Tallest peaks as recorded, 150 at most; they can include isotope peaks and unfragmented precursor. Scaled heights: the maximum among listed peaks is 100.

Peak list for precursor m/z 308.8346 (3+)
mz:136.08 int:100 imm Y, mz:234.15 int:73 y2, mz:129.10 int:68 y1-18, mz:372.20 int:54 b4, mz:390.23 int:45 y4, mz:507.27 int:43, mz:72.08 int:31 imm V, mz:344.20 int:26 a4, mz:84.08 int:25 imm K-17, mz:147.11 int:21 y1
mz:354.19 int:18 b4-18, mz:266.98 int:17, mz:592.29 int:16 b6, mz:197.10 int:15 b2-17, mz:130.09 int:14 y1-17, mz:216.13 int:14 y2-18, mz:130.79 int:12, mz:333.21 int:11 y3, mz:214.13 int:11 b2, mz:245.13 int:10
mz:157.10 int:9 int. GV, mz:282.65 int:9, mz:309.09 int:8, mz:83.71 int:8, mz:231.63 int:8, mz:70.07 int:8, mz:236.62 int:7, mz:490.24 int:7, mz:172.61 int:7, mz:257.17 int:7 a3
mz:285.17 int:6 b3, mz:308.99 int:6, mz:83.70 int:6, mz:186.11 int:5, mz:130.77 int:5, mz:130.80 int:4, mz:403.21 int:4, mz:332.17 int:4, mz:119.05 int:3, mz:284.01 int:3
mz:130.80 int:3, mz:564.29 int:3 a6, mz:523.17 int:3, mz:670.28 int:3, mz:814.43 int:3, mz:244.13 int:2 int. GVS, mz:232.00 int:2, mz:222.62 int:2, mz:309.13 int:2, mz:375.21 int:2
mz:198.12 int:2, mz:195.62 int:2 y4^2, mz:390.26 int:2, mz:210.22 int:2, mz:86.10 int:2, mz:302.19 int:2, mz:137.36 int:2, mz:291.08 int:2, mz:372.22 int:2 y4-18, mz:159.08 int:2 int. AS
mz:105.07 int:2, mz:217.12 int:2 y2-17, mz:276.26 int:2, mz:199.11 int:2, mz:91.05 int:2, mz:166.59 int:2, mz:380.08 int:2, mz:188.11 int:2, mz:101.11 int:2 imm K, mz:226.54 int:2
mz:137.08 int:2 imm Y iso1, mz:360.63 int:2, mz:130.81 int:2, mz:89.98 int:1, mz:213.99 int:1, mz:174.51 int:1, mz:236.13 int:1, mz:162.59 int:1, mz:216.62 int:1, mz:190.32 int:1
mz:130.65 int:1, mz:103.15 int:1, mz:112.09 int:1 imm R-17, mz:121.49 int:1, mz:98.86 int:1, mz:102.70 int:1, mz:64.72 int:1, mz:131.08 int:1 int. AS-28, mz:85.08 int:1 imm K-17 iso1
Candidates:
#1 GRASYGVSK | 0.99
Mods: none
Elemental formula: C39H65N13O13
Precursor mass error: -0.5 ppm
Matched intensity: 70%
Protein match: Heterogeneous nuclear ribonucleoprotein U (HNRNPU, Q00839)
Order not fixed by the main ion series: G1-R2

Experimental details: This one is from Homo sapiens. Sample details: material: ovarian tumor tissue; clinical group: high-grade serous ovarian carcinoma; extract: MHC class I immunoprecipitated peptides (W6/32). Prep note: protease digestion skipped. Instrument for these spectra: Q Exactive HF.